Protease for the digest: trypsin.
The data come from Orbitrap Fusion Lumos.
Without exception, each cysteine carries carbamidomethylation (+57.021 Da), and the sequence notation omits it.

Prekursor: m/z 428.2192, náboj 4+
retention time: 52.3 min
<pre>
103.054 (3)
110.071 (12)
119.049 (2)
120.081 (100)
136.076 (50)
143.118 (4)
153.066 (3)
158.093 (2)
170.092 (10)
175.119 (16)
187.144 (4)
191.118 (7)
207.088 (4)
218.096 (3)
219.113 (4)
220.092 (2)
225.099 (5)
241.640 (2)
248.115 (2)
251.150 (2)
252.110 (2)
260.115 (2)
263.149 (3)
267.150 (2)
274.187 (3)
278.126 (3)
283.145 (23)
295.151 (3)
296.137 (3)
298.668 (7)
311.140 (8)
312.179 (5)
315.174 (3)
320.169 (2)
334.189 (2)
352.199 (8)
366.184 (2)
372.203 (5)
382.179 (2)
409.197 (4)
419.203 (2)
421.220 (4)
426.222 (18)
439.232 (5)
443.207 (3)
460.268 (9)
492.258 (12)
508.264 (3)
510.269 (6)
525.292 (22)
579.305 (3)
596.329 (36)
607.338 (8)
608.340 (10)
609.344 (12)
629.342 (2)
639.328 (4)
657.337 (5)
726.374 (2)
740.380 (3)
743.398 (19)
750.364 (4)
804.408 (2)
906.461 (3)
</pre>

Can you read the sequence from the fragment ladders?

Precursor m/z = 428.2192, charge = 4+, neutral mass = 1708.848 Da.

For the y series, read from the C-terminus and start from water plus a proton (19.018):
y1 175.119: +156.101 = R
y2 312.179: +137.060 = H
y3 426.222: +114.043 = N
y4 525.292: +99.070 = V
y5 596.329: +71.037 = A
y6 743.398: +147.069 = F
y7 906.461: +163.063 = Y
MH+ - last y ion: 803.39 = an unresolved gap

The b series goes from the N-terminus, and its starting value is a proton (1.007):
b? 352.199: +351.192 = an unresolved gap
b? 439.232: +87.033 = S
b? 510.269: +71.037 = A
b? 657.337: +147.068 = F
b? 804.408: +147.071 = F

These steps get as far as [351.192]SAFFYFAVNHR, leaving the gaps open.

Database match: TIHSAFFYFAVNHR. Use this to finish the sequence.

- TIH: calculated 351.191, observed 351.192
Calculated mass 1708.847 Da; observed 1708.848 Da.

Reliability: 99%
Marked peaks:
- 110.071: immonium H
- 120.081: immonium F
- 136.076: immonium Y
- 158.093: y1-NH3
- 175.119: y1
- 187.144: a2
- 191.118: int(AF-CO)
- 207.088: int(HS-H2O)
- 219.113: int(AF)
- 225.099: int(HS)
- 251.150: int(IH)
- 252.110: int(NH)
- 263.149: y4^2
- 278.126: int(HSA-H2O)
- 283.145: int(FY-CO)
- 295.151: y2-NH3
- 296.137: int(HSA)
- 298.668: y5^2
- 311.140: int(FY)
- 312.179: y2
- 320.169: b6-H2O^2
- 334.189: b3-H2O
- 352.199: b3
- 366.184: int(AFF)
- 372.203: y6^2
- 382.179: int(YFA)
- 409.197: y3-NH3
- 421.220: b4-H2O
- 426.222: y3
- 439.232: b4
- 443.207: int(HSAF)
- 492.258: b5-H2O
- 508.264: y4-NH3
- 510.269: b5
- 525.292: y4
- 579.305: y5-NH3
- 596.329: y5
- 629.342: a6
- 639.328: b6-H2O
- 657.337: b6
- 726.374: y6-NH3
- 743.398: y6
- 804.408: b7
- 906.461: y7